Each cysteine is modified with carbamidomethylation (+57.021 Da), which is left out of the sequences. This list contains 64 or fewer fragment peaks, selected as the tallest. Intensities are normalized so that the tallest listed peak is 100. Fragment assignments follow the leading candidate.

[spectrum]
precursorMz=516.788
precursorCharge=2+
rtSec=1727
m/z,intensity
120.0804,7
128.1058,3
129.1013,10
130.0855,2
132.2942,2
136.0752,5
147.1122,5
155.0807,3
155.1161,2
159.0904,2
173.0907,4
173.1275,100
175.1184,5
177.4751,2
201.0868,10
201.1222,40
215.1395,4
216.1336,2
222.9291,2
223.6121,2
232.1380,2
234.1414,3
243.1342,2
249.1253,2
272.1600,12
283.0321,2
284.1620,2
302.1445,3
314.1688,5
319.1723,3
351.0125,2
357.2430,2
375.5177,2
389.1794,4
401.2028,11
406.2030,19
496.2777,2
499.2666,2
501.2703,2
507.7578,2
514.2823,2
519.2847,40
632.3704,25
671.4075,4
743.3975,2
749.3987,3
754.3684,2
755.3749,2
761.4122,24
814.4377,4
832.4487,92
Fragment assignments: y1 175.1184; y2 232.1380; y3 319.1723; y4 406.2030; y5 519.2847; y6 632.3704; y7 761.4122; y8 832.4487; b2 201.1222; b3 272.1600; b4 401.2028; b5 514.2823; y3-17 302.1445; y4-17 389.1794; y5-18 501.2703; y7-18 743.3975; y8-18 814.4377; b5-18 496.2777; a2 173.1275; int. AE-28 173.0907; int. AE 201.0868; int. EI-28 215.1395; int. EI 243.1342; int. AEI 314.1688
Putative peptide: TVAEIISSGR (99%)
Calculated mass: 1031.5611 Da | Intensity explained: 85% | Backbone bonds with an ion: 8 of 9 | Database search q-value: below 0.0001 | Protein: Telomere length regulation protein clk-2 (clk-2, Q95YE9) | Protein's organism: Caenorhabditis elegans | Observed mass: 1031.561 Da

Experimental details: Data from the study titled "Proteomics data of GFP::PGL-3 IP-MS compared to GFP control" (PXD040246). The material is from Caenorhabditis elegans. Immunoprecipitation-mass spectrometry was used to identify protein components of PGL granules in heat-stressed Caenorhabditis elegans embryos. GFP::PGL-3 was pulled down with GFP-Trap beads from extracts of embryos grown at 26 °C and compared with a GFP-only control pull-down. Sample conditions: material: embryos; treatment: heat stress (26 °C); extract: GFP-Trap immunoprecipitation. Proteins were proteolysed with trypsin. Acquisition: HCD on Orbitrap Exploris 480.